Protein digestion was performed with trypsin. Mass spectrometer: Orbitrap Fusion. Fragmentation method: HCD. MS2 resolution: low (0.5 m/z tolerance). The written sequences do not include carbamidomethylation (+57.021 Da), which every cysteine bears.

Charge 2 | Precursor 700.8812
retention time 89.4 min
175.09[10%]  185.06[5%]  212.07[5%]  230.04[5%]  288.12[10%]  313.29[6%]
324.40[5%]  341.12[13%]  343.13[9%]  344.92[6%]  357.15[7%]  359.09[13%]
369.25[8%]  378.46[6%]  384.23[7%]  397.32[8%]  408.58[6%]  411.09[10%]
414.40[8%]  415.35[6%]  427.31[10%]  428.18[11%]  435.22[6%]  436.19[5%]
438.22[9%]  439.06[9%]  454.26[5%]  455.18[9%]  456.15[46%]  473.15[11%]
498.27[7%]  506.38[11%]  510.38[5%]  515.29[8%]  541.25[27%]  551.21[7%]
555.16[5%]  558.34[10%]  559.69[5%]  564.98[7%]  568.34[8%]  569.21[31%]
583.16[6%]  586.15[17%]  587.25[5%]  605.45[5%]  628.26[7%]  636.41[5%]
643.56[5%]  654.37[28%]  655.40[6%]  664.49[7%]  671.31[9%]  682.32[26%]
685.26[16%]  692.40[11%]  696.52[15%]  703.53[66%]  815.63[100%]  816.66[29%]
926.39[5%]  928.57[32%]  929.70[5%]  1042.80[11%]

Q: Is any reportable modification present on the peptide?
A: No reportable modification.

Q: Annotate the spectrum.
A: 175.09 = y1 | 288.12 = y2 | 341.12 = b4-18 | 359.09 = b4 | 435.22 = y3 | 455.18 = b5-18 | 456.15 = b5-17 | 473.15 = b5 | 506.38 = y4 | 568.34 = b6-18 | 569.21 = b6-17 | 586.15 = b6 | 605.45 = y5 | 671.31 = a7 | 682.32 = b7-17 | 815.63 = y7 | 816.66 = y7+i | 928.57 = y8 | 929.70 = y8+i | 1042.80 = y9

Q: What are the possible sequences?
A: AGDDNLLPVAFLR
Probability correct: 99%

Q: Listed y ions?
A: y1, y2, y3, y4, y5, y7, y8 and y9.